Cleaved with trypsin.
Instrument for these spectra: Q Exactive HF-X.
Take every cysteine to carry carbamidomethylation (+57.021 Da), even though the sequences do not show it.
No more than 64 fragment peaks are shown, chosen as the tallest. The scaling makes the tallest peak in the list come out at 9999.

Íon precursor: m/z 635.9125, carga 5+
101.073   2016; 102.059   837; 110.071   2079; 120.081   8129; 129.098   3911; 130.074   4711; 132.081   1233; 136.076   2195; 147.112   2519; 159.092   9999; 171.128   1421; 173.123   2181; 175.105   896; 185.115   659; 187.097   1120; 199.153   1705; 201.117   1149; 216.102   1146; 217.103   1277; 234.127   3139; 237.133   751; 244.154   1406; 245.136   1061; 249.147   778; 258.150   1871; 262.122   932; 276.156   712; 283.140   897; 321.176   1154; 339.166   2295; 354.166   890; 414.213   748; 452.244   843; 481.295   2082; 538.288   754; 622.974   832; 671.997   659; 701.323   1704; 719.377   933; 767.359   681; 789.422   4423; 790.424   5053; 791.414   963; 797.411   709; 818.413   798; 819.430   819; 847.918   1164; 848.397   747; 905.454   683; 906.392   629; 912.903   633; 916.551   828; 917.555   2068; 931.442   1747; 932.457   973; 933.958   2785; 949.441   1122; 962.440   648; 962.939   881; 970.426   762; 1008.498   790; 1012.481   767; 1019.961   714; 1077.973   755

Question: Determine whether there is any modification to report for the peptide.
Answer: No modification to report.

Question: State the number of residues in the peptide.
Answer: It has 27 residues.

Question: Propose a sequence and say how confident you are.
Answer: LYHSEAFTVNFGDTEEAKKQINDYVEK
Estimated probability: 0.99

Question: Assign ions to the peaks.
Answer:
120.081,imm F
933.958,y16 2+
147.112,y1
136.076,imm Y
110.071,imm H
701.323,b6
949.441,b8
622.974,y16 3+
1008.498,y8
538.288,y4
414.213,b3
848.397,b7
276.156,y2
797.411,y13 2+
905.454,y15 2+
767.359,y6
671.997,y17 3+